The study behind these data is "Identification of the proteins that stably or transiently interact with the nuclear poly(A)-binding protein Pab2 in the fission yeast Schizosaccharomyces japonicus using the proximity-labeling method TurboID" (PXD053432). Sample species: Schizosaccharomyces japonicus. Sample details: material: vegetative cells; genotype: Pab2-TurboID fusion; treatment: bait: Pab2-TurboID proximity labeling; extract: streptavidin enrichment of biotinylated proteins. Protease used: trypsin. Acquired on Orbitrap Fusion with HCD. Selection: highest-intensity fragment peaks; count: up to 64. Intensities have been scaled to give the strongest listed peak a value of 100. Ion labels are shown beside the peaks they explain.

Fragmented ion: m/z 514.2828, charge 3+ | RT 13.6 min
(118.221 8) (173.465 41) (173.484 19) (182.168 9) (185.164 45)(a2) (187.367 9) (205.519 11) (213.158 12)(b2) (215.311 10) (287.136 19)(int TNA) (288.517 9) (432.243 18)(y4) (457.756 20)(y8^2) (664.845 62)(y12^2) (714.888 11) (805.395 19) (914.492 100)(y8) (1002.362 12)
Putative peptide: LVTNAQPQEKPTSK (0.60)
Measured neutral mass: 1539.827 Da